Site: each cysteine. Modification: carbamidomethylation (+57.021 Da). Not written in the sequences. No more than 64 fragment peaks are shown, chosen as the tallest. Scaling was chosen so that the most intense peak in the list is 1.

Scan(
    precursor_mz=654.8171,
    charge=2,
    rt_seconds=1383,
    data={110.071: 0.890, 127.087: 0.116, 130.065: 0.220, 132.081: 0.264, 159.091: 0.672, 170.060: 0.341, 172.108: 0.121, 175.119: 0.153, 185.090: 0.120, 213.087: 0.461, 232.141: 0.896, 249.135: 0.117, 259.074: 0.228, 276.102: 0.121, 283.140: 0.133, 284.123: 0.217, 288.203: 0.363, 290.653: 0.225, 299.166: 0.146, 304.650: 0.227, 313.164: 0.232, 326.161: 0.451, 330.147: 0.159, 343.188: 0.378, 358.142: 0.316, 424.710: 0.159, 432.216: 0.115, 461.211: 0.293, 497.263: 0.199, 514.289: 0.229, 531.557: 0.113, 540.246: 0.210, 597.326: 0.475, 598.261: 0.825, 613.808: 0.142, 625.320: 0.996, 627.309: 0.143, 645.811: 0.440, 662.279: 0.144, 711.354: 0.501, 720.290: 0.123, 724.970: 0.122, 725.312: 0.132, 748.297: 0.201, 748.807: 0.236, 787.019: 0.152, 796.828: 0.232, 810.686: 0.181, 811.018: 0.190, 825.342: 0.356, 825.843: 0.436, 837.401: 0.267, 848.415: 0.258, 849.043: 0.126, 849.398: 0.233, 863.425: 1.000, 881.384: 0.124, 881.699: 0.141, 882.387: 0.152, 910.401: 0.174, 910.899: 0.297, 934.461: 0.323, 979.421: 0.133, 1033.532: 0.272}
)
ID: QM(+15.99)VAPYAEDLR (99%)
Modifications: oxidation on M2 | Elemental formula: C56H89N15O19S | Error: +1.3 ppm | Matched intensity: 18% | Cleavages seen: 5 of 10 | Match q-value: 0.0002 | Protein: Putative apolipoprotein A-IV-like (LOC118312721, A0A2U9AXK0) | Protein positions: 220-230 | Precursor neutral mass: 1307.620 Da | Order taken from the database: Q1-M2, P5-D9
Fragment ions:
| m/z | ion |
|---|---|
| 175.119 | y1 |
| 288.203 | y2 |
| 863.425 | y7 |
| 432.216 | y7 2+ |
| 934.461 | y8 |
| 1033.532 | y9 |
| 276.102 | b2 |
| 259.074 | b2-NH3 |
| 358.142 | b3-NH3 |
| 645.811 | precursor-H2O 2+ |
Probably co-isolated: WRPGQPDAWTNHGLGPGDEDCAHLHNDGR (5+, m/z 653.89): y2 232.141, b2 343.188, y4 461.211, b4 497.263, b5 625.320, y6 711.354, b7 837.401, y7 848.415

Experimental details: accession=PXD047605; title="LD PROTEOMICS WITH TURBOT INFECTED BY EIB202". Sample source (organism): Scophthalmus maximus. Digested with trypsin. Instrument = Q Exactive HF; fragmentation = HCD.